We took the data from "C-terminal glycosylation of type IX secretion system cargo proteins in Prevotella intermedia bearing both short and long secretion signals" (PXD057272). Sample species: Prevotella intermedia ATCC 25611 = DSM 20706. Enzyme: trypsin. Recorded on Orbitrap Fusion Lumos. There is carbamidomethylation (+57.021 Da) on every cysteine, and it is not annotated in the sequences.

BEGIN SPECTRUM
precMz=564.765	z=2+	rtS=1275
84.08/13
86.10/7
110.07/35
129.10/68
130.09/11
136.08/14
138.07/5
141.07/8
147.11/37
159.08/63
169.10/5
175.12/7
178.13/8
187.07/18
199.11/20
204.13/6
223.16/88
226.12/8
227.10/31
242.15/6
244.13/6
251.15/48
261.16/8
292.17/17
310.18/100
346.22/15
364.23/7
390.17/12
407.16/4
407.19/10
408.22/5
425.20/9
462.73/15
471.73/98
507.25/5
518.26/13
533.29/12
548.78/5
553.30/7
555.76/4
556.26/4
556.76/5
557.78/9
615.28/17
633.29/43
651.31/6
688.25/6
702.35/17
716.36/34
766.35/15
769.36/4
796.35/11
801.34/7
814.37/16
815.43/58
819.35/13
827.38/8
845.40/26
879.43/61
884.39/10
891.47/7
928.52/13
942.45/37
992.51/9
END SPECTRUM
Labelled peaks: y1 +K (147.11), y2 +Y (310.18), y3 +D (425.20), y4 +K (553.30), y5 +Y (716.36), y6 +E (845.40), y7 +P (942.45), y7²⁺ (471.73), y8²⁺ +A (507.25), b2 +DA (187.07), b7 (819.35), y1-H2O (129.10), y1-NH3 (130.09), y2-H2O (292.17), y3-H2O (407.19), y6-H2O (827.38), y7-H2O²⁺ (462.73), b7-H2O (801.34), a2 (159.08), precursor-H2O²⁺ (555.76), precursor-NH3²⁺ (556.26), internal AP (169.10), internal PE-CO (199.11), internal PE (227.10), internal KD (244.13), internal PEY (390.17), internal PEYK (518.26), internal PEYKD (633.29), internal PEYKDY (796.35), K-NH3 immonium (84.08), Y immonium (136.08), precursor-NH3²⁺ 13C (556.76)
ID: DAPEYKDYK 0.99
Modifications: none; Matched intensity: 59%; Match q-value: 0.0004; Observed mass: 1127.515 Da
Probably co-isolated: HILGAM[Oxidation]TTNR [z=2] - y1 (175.12), b2 (251.15), b3 (364.23), y7 (766.35), y8 (879.43), y9 (992.51)